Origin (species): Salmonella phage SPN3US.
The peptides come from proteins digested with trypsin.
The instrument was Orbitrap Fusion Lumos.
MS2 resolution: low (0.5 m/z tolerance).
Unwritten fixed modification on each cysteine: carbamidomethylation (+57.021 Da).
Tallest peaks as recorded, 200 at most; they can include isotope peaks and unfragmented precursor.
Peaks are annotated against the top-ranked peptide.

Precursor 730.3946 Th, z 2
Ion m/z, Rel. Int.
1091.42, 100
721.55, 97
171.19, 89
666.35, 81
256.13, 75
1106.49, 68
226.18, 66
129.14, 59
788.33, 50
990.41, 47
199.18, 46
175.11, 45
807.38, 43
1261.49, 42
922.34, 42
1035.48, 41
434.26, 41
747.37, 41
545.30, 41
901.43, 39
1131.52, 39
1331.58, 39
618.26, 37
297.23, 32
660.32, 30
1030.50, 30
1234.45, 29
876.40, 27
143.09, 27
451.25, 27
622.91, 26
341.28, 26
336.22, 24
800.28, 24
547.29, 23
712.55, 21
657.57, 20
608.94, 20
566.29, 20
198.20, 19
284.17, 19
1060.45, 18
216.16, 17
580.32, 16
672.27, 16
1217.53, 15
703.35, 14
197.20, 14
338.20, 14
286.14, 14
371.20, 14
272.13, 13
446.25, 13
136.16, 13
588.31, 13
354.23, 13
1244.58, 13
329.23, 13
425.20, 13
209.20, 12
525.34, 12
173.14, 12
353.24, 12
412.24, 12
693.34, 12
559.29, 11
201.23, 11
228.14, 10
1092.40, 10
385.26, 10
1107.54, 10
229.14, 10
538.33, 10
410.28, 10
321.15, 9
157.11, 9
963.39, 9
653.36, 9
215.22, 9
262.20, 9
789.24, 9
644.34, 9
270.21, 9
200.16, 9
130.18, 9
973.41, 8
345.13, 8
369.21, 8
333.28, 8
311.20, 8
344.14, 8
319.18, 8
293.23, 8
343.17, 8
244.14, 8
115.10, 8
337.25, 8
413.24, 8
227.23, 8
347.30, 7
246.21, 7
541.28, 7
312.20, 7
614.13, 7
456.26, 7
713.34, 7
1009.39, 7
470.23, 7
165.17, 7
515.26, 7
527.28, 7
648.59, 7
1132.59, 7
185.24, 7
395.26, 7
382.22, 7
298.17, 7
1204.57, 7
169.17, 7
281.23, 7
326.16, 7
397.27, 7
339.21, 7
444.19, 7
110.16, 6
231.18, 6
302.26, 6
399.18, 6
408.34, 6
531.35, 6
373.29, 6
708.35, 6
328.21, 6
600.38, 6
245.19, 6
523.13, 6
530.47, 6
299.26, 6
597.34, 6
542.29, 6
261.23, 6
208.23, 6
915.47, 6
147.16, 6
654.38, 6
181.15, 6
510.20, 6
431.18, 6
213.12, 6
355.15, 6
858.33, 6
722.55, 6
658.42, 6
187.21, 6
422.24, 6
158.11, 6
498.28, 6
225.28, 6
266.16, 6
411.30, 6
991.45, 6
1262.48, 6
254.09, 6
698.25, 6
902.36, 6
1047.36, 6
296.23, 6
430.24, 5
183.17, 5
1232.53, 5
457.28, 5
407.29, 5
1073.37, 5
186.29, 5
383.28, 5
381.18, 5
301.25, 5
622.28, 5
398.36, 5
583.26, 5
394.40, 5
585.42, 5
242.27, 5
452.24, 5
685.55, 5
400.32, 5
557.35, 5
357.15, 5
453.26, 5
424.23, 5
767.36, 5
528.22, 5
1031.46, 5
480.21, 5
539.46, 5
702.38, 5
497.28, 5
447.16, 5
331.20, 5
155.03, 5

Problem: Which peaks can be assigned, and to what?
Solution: 721.55 = p-H2O++; 666.35 = y11++; 1106.49 = y9; 226.18 = b2; 175.11 = y1; 807.38 = y6; 922.34 = y7; 1035.48 = y8; 1331.58 = y11; 618.26 = y10++; 1234.45 = y10; 451.25 = y3; 336.22 = b3-H2O; 198.20 = a2; 580.32 = y4; 1217.53 = y10-NH3; 338.20 = y2; 136.16 = imm(Y); 354.23 = b3; 425.20 = b4; 209.20 = b2-NH3; 693.34 = y5; 1107.54 = y9 13C; 538.33 = b5; 321.15 = y2-NH3; 157.11 = y1-H2O; 653.36 = b6; 1009.39 = b9; 326.16 = a3; 397.27 = a4; 452.24 = y3 13C; 767.36 = b7

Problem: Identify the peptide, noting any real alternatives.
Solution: KPQALDNIEIYR (90%)